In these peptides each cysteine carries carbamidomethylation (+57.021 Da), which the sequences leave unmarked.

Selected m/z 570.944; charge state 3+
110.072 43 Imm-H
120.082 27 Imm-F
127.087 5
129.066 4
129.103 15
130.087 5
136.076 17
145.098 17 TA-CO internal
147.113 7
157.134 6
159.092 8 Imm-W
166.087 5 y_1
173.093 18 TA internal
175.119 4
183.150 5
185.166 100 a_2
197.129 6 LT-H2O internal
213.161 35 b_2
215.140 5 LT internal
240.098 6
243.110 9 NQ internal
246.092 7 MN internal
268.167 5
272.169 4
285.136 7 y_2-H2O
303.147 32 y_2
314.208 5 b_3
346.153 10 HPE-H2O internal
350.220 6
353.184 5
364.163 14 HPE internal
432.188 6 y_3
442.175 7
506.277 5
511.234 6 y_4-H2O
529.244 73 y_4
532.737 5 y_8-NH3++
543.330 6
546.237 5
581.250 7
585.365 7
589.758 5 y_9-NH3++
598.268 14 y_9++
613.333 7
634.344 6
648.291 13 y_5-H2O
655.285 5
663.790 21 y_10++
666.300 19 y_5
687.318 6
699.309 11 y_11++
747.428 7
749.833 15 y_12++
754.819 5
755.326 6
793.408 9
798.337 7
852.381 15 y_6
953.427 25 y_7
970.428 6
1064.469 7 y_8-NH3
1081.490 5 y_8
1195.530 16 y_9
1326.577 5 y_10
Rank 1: VLTAMNQTWHPEHF
Chance of being right: 0.99
Modifications: none
Molecular formula: C78H111N21O21S
Intensity explained: 76%
Bonds covered: 12 of 13
Source protein: Leupaxin (LPXN, O60711)
Protein positions: 222-235
Protein's organism: Homo sapiens
Measured neutral mass: 1709.810 Da
Order taken from the database: V1-L2

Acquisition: Organism: Homo sapiens. Note that fragmentation was by HCD.